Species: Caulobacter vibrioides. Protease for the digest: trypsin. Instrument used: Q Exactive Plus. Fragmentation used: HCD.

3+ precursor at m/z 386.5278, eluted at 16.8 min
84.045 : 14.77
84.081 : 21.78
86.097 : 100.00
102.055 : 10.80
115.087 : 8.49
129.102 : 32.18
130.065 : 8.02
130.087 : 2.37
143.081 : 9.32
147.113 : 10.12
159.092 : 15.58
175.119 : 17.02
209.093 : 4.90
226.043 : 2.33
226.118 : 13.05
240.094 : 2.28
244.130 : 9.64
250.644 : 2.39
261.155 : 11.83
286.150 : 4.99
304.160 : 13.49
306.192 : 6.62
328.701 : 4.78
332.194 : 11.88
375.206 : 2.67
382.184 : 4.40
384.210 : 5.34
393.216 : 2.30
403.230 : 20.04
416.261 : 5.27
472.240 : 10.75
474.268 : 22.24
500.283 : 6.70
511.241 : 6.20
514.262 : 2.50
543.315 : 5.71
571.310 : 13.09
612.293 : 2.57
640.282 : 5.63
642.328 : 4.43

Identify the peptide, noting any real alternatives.
EGWREPVER, almost certain, 99%

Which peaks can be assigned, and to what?
immonium E-H2O: 84.045
a1: 102.055
immonium W: 159.092
y1: 175.119
y4++: 250.644
y2-H2O: 286.150
y2: 304.160
y6-H2O++: 384.210
y6++: 393.216
y3: 403.230
y4: 500.283
b4-H2O: 511.241
y5-NH3: 612.293
b5-H2O: 640.282
Probable co-eluting peptide: LDKDVIAAANK (3+), giving y1 147.113, y2 261.155, y3 332.194, b4 472.240, y5 474.268, b5 571.310